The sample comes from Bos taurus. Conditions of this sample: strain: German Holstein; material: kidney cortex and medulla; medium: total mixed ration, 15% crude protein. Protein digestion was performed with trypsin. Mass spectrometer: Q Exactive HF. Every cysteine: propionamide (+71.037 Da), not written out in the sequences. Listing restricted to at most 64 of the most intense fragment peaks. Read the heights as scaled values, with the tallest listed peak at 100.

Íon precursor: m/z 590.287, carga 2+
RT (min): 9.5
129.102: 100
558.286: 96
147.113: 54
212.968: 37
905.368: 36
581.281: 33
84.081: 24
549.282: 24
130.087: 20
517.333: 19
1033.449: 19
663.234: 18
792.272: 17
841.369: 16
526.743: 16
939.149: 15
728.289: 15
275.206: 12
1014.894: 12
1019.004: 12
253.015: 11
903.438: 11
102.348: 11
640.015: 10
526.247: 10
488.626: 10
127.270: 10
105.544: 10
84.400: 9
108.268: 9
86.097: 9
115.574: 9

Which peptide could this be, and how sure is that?
ERDM[Oxidation]DELKK
Confidence in the match: 99%

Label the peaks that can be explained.
y1 (147.113), y2 (275.206), y4 (517.333), b5 (663.234), b6 (792.272), b7 (905.368), b8 (1033.449), y1-H2O (129.102), y1-NH3 (130.087), b7-CH4SO (841.369), prec-CH4SO++ (558.286), prec-H2O++ (581.281), Imm-K-NH3 (84.081), Imm-L/I (86.097)

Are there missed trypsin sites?
The peptide has 2, after R2 and K8.

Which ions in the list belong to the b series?
b5, b6, b7 and b8.

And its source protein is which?
Sodium/potassium-transporting ATPase subunit alpha-1 (ATP1A1, Q08DA1), residues 27 to 35.